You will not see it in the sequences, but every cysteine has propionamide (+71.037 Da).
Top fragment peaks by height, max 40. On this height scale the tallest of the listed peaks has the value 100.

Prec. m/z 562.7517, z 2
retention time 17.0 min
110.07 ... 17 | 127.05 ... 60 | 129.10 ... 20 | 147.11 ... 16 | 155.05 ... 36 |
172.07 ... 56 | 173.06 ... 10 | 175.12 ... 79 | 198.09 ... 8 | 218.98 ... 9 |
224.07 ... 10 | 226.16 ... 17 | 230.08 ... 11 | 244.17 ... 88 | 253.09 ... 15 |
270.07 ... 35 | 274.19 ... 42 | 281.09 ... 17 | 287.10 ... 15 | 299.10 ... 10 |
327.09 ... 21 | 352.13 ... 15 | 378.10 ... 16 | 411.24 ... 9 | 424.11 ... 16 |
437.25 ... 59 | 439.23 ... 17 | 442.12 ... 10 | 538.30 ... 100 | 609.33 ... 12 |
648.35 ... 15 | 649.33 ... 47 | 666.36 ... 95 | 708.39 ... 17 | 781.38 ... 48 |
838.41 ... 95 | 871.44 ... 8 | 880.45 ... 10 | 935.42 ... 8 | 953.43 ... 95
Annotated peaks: 155.05 -> b2-NH3, 172.07 -> b2, 173.06 -> int(DG), 175.12 -> y1, 230.08 -> int(ND), 270.07 -> b3-NH3, 274.19 -> y2, 287.10 -> b3, 327.09 -> b4-NH3, 437.25 -> y3, 442.12 -> b5-NH3, 538.30 -> y4, 648.35 -> y5-H2O, 649.33 -> y5-NH3, 666.36 -> y5, 781.38 -> y6, 838.41 -> y7, 935.42 -> y8-H2O, 953.43 -> y8
Leading candidate: GNDGDQTYVR - firm
PTMs: none
Molecular formula: C45H69N15O19
Monoisotopic mass: 1123.4894 Da
Error: -0.5 ppm
Explained intensity: 68%
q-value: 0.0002
Order not shown by the fragments: G1-N2

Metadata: The protein sample was treated with trypsin for digestion. Analysis was carried out on Q Exactive.